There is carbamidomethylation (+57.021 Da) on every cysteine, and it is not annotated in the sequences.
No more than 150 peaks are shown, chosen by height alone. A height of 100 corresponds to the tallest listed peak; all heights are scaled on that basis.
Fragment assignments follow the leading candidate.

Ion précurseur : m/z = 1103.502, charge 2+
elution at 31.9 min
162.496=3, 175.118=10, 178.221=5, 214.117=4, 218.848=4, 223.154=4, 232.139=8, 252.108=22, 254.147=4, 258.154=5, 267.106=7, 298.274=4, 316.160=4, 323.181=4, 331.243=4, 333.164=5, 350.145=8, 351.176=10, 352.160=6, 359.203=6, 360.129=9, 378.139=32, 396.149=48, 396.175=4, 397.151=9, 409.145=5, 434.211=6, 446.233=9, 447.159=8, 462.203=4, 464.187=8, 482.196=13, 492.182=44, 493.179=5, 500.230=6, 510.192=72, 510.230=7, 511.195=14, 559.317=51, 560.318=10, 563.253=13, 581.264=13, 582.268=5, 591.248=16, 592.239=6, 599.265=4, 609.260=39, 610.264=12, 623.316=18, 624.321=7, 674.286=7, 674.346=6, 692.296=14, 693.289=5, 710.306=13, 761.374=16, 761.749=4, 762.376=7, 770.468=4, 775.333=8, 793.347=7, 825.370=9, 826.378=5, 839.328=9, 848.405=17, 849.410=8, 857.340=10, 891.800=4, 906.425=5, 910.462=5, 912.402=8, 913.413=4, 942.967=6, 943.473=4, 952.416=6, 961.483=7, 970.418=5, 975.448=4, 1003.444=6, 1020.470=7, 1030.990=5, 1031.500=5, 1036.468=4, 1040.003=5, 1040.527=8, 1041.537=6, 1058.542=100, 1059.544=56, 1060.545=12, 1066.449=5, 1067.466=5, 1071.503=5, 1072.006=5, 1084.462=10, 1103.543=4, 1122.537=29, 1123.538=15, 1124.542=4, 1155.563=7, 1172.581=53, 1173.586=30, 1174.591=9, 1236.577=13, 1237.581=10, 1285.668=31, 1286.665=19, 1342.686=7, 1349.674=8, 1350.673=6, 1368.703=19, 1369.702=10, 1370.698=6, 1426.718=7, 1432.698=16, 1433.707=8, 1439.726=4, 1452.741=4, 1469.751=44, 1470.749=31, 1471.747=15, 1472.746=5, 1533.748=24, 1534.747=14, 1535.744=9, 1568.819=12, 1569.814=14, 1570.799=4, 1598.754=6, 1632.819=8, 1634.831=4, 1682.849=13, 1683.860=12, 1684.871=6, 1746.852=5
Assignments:
y1: 175.118
y2-CH4SO: 258.154
int HNV: 351.176
y3-CH4SO: 359.203
b3-H2O: 378.139
b3: 396.149
b3 isotope: 397.151
y4-CH4SO: 446.233
a4: 482.196
b4-H2O: 492.182
int PLSSD: 500.230
b4: 510.192
y4: 510.230
b4 isotope: 511.195
y5-CH4SO: 559.317
y5-CH4SO isotope: 560.318
a5: 581.264
a5 isotope: 582.268
b5-H2O: 591.248
b5-NH3: 592.239
b5: 609.260
b5 isotope: 610.264
y5: 623.316
y5 isotope: 624.321
y6-CH4SO: 674.346
b6-H2O: 692.296
b6-NH3: 693.289
b6: 710.306
y7-CH4SO: 761.374
y7-CH4SO isotope: 762.376
b7-CH4SO: 793.347
y7: 825.370
y7 isotope: 826.378
b7-H2O: 839.328
y8-CH4SO: 848.405
y8-CH4SO isotope: 849.410
b7: 857.340
b8-CH4SO: 906.425
y8: 912.402
y8 isotope: 913.413
b8-H2O: 952.416
y9-CH4SO: 961.483
b8: 970.418
b9-CH4SO: 1020.470
y10-CH4SO: 1058.542
y10-CH4SO isotope: 1059.544
y10-CH4SO 2nd isotope: 1060.545
b9-H2O: 1066.449
prec-CH4SO++: 1071.503
prec-CH4SO++ isotope: 1072.006
b9: 1084.462
y10: 1122.537
y10 isotope: 1123.538
y10 2nd isotope: 1124.542
y11-CH4SO: 1172.581
y11-CH4SO isotope: 1173.586
y11-CH4SO 2nd isotope: 1174.591
y11: 1236.577
y11 isotope: 1237.581
y12-CH4SO: 1285.668
y12-CH4SO isotope: 1286.665
y12: 1349.674
y12 isotope: 1350.673
y13-CH4SO: 1432.698
y13-CH4SO isotope: 1433.707
y14-CH4SO: 1533.748
y14-CH4SO isotope: 1534.747
y14-CH4SO 2nd isotope: 1535.744
y15-CH4SO: 1632.819
y16-CH4SO: 1746.852
Candidate: EEHNVTM[+15.9949]LNPLSSDLSTM[+15.9949]R, probability 0.99
Mods: oxidation on M7 and oxidation on M18
Molecular formula: C89H148N26O35S2
Calculated mass: 2205.0042 Da
Bond coverage: 12 of 18
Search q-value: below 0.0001
Protein match: Phenylalanine--tRNA ligase beta subunit (pheT, A5FFM8)
Position in protein: 543-561
Species: Flavobacterium johnsoniae
Observed mass: 2204.989 Da
Residues whose order the peaks leave open: E1-H3, P10-L11, S13-D14, S16-M18

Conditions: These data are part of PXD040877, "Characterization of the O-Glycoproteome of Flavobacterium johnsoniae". The sample originates from Flavobacterium johnsoniae UW101. Sample conditions: strain: UW101; material: soluble fraction; extract: SDS-PAGE gel bands, trypsin digest. The protease here was trypsin. Tandem mass spectra were obtained on Orbitrap Fusion Lumos.